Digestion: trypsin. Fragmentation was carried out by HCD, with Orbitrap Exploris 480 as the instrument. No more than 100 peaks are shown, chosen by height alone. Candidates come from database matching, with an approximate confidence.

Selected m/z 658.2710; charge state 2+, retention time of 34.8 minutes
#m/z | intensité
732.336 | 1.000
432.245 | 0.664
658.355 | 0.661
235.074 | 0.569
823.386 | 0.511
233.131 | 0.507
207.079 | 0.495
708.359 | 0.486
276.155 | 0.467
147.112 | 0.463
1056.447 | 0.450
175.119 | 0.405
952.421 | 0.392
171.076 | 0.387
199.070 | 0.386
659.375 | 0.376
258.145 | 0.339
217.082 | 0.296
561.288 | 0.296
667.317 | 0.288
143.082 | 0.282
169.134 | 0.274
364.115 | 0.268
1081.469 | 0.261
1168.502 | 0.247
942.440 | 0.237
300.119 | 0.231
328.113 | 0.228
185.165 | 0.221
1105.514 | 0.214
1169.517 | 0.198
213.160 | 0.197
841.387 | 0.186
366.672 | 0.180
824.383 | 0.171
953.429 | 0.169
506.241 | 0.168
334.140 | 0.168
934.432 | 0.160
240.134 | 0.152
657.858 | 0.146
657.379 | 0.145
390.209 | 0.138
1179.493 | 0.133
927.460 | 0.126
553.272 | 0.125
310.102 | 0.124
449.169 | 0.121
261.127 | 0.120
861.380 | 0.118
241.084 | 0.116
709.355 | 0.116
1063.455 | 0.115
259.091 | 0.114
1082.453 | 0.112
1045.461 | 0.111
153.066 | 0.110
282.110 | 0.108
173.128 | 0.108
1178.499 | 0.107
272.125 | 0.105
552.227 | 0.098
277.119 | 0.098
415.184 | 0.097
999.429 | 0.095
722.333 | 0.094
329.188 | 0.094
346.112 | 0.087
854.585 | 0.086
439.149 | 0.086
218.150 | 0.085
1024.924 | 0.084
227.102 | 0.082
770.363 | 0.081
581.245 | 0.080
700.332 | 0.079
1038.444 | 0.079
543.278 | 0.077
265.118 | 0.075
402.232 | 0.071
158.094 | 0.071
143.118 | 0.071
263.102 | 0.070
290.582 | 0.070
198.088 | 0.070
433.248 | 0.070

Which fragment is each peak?
y1 at 147.11 | b2-CH4SO at 171.08 | a2 at 207.08 | b2 at 235.07 | y2-H2O at 258.15 | y2 at 276.16 | b3-CH4SO at 300.12 | int FEG at 334.14 | b3-H2O at 346.11 | b3 at 364.12 | int EGVE at 415.18 | y4 at 432.25 | y4 M+1 at 433.25 | int DFEG at 449.17 | y5-H2O at 543.28 | y5 at 561.29 | y6 at 708.36 | y7 at 823.39 | y7 M+1 at 824.38 | y8 at 952.42 | y8 M+1 at 953.43 | y9-H2O at 1063.46 | y9 at 1081.47 | y10 at 1168.50

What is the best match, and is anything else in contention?
M[Oxidation]SEEDFEGVEK
Certainty: very high, 99%

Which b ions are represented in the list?
b2 and b3.